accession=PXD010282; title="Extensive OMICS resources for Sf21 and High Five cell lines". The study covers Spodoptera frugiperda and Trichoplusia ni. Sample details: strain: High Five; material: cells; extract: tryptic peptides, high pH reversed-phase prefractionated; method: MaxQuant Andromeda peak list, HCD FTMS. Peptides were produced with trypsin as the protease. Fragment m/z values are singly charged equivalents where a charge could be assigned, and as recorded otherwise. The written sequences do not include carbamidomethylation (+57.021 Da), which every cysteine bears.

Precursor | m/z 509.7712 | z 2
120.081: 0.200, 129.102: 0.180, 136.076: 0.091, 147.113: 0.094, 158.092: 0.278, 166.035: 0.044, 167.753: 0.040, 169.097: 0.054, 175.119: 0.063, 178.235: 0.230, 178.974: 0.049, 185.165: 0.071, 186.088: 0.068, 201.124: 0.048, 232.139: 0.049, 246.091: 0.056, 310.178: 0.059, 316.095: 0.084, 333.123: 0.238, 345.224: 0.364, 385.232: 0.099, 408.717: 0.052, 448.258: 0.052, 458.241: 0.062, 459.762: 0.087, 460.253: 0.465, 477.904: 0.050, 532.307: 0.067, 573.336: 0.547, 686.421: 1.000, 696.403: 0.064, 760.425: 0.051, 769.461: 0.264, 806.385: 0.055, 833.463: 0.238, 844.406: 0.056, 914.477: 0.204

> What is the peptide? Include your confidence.
NAM(+15.99)LIDLGR 99%

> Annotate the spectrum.
158.09 -> a(2), 175.12 -> y(1), 186.09 -> b(2), 232.14 -> y(2), 316.10 -> b(3)-NH3, 333.12 -> b(3), 345.22 -> y(3), 408.72 -> y(7)-NH3++, 460.25 -> y(4), 573.34 -> y(5), 686.42 -> y(6), 769.46 -> y(7)-CH4SO, 833.46 -> y(7)

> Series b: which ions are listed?
b2 and b3.

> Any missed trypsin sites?
No, none.

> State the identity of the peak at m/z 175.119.
The ion observed at m/z 175.119 is y(1). It represents the last residue (R), charge 1+.

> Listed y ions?
y1, y2, y3, y4, y5, y6 and y7.